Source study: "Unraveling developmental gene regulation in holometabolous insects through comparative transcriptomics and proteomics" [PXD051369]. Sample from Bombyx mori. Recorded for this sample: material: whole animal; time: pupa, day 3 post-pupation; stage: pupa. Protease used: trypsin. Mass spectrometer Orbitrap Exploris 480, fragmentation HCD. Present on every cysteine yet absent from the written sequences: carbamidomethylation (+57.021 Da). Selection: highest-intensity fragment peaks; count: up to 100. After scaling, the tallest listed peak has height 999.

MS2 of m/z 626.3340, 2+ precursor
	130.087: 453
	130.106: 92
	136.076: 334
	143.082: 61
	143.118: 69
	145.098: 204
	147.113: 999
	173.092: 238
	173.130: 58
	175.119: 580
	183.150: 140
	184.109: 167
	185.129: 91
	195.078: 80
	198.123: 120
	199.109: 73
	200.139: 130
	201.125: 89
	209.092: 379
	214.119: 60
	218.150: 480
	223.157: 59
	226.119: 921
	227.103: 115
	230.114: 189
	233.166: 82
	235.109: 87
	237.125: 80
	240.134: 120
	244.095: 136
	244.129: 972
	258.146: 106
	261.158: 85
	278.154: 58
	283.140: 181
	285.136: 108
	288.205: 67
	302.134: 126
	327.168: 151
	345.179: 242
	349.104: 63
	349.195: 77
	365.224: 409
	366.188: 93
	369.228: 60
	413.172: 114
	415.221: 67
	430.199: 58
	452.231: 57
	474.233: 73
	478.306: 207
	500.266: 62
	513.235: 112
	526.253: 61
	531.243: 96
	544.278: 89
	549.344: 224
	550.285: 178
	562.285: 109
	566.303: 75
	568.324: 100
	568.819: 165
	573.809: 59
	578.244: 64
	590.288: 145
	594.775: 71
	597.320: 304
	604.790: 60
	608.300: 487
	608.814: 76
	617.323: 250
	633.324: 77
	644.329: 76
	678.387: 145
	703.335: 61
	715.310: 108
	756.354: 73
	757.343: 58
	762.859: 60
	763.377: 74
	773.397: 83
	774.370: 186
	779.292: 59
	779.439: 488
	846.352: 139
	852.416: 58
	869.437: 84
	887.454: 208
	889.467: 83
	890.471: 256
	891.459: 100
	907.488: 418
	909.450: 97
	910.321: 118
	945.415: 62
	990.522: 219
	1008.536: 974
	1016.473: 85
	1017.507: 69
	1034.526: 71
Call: DKTQTEALFAK
Confidence: 0.99
Mods: none
Molecular formula: C55H90N14O19
Explained intensity: 56%
Cleavages seen: 10 of 10
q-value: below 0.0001
Protein: GDP-L-fucose synthase (A0A8R2QY22)
Protein's organism: Bombyx mori
Neutral mass: 1250.653 Da
Order not shown by the fragments: none
Assigned peaks: y1 147.113; y2 218.150; y3 365.224; y4 478.306; y5 549.344; y6 678.387; y7 779.439; y8 907.488; y9 1008.536; y10(2+) 568.819; b2 244.129; b3 345.179; b6 703.335; b7 774.370; b8 887.454; b9 1034.526; y1-17 130.087; y2-18 200.139; y2-17 201.125; y8-18 889.467; y8-17 890.471; y9-18 990.522; b2-18 226.119; b2-17 227.103; b3-18 327.168; b7-18 756.354; b7-17 757.343; b8-18 869.437; b9-17 1017.507; b10-18(2+) 544.278; precursor-18(2+) 617.323; internal AL 185.129; internal TQ 230.114; internal TEAL 415.221; internal QTEA 430.199